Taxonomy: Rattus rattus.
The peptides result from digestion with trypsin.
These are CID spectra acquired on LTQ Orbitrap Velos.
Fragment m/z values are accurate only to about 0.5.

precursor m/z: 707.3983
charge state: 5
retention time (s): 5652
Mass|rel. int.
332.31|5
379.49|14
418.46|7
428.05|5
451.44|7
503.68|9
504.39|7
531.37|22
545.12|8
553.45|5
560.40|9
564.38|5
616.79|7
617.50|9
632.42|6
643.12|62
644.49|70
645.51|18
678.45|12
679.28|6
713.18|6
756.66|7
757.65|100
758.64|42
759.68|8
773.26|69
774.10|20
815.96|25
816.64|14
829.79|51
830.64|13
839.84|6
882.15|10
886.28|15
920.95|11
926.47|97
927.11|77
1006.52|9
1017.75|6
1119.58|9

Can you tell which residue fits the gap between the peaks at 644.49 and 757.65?
The interval measures 113.16 and matches leucine or isoleucine (L/I), residue mass 113.08.

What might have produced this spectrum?
[iTRAQ8plex]-ILLLPYAGNELNM[Oxidation]IIM[Oxidation]LPDEHIELK[iTRAQ8plex], probability 0.99

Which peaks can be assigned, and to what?
451.44 is y1+; 564.38 is y2+; 643.12 is y8++; 773.26 is y10++; 829.79 is y11++; 886.28 is y12++; 678.45 is y14+++; 815.96 is y18+++; 926.47 is y21+++; 418.46 is b1+; 531.37 is b2+; 644.49 is b3+; 757.65 is b4+; 379.49 is b4++; 1017.75 is b6+; 545.12 is b7++; 882.15 is b13++; 645.51 is b3+ M+1; 758.64 is b4+ M+1

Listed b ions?
b1, b2, b3, b4, b6, b7 and b13.